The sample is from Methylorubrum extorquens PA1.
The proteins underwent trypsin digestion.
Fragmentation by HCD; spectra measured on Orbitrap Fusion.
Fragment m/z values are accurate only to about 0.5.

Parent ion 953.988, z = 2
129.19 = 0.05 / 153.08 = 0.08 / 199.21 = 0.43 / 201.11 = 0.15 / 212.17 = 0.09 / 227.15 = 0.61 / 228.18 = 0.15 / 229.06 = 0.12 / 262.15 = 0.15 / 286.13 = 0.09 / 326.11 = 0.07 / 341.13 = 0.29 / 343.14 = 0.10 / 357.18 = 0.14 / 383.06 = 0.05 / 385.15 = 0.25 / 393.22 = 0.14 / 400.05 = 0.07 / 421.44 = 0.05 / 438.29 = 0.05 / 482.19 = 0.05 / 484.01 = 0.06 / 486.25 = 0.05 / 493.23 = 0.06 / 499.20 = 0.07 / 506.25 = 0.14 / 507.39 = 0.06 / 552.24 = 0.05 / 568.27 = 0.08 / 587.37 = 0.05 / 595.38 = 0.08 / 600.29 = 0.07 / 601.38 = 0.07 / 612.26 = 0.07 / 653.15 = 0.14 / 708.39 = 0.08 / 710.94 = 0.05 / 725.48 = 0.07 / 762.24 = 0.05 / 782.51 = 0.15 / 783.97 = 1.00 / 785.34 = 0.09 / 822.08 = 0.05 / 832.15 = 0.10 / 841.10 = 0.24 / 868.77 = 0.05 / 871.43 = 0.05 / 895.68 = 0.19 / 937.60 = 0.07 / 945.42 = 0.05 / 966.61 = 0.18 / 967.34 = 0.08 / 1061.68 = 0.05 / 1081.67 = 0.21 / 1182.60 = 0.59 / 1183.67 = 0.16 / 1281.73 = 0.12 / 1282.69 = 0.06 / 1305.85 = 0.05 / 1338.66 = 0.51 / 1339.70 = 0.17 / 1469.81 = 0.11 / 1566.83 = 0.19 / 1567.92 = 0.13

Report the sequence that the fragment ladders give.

For the precursor at m/z 953.988 in charge state 2+, the neutral mass is 1905.961 Da.

Start at 19.018 (water plus a proton) and follow the y series from the C-terminus:
y2 262.15: +243.13 = a gap that fits D + K/Q, or E + N, or G + W, or R + S (order open)
y3 393.22: +131.07 = M
y4 506.25: +113.03 = L/I
y5 653.15: +146.90 = F
y6 782.51: +129.36 = E
y7 895.68: +113.17 = L/I
y8 966.61: +70.93 = A
y9 1081.67: +115.06 = D
y10 1182.60: +100.93 = T
y11 1281.73: +99.13 = V
y12 1338.66: +56.93 = G
y13 1469.81: +131.15 = M
y14 1566.83: +97.02 = P
What remains between the final y ion and the whole peptide (MH+)? 340.14 = an unassigned stretch

We read the b series from the N-terminus, starting from a proton (1.007):
b2 227.15: +226.14 = a gap that fits E + P, or L/I + L/I (order open)
b3 341.13: +113.98 = N
b4 438.29: +97.16 = P
b? 725.48: +287.19 = a gap that fits M + R, or T + W (order open)

Reading, N- to C-terminus: [226.14 Da]NPMGVTDALEFLM[243.13 Da] (unresolved stretches are given as masses). Each L may be isoleucine.

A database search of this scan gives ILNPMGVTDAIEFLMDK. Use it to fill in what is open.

IL weighs 226.168, for the gap of 226.14.
DK weighs 243.122, for the gap of 243.13.
The whole peptide comes to 1905.958 Da, against 1905.961 measured.

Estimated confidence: confident, 99%
Peak labels:
* 129.19 = y1-H2O
* 199.21 = a2
* 227.15 = b2
* 262.15 = y2
* 341.13 = b3
* 393.22 = y3
* 421.44 = b4-NH3
* 438.29 = b4
* 484.01 = y8++
* 506.25 = y4
* 507.39 = y4 isotope
* 552.24 = b5-NH3
* 653.15 = y5
* 708.39 = b7-NH3
* 725.48 = b7
* 782.51 = y6
* 783.97 = y14++
* 832.15 = y15-H2O++
* 841.10 = y15++
* 895.68 = y7
* 966.61 = y8
* 1081.67 = y9
* 1182.60 = y10
* 1183.67 = y10 isotope
* 1281.73 = y11
* 1282.69 = y11 isotope
* 1338.66 = y12
* 1339.70 = y12 isotope
* 1469.81 = y13
* 1566.83 = y14
* 1567.92 = y14 isotope